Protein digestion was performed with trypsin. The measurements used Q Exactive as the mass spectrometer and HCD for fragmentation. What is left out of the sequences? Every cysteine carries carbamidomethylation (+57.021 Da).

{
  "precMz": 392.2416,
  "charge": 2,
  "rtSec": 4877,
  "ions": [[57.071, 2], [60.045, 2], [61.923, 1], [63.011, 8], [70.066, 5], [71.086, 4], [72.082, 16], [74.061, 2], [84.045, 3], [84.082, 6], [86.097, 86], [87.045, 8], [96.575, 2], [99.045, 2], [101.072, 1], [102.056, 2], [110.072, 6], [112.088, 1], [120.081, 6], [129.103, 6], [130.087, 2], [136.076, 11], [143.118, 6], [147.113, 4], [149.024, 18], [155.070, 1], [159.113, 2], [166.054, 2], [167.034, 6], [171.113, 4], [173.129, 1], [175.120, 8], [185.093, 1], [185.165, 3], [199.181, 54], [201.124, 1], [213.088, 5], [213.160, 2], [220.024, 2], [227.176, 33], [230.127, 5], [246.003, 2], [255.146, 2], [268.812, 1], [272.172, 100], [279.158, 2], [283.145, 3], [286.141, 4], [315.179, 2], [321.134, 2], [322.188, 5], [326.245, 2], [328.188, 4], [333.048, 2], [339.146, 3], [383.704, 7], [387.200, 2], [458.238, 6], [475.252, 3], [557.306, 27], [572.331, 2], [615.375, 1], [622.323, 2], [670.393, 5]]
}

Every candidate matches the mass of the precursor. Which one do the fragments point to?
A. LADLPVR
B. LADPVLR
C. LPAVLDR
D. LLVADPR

D. Per candidate, the matched b and y ions number 2 for A, 2 for B, 2 for C and 9 for D.

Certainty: 99%
Interpreted peaks: 272.17 = y2+, 86.10 = imm(L/I), 199.18 = a2+, 227.18 = b2+, 557.31 = y5+, 72.08 = imm(V), 175.12 = y1+, 458.24 = y4+, 143.12 = int VA-CO, 213.09 = int DP, 70.07 = imm(P), 670.39 = y6+, 171.11 = int VA, 286.14 = int VAD, 185.17 = int LV-CO, 326.25 = b3+, 213.16 = int LV, 387.20 = y3+, 255.15 = y2-NH3+, 279.16 = y5++, 185.09 = int DP-CO, 112.09 = imm(R-NH3)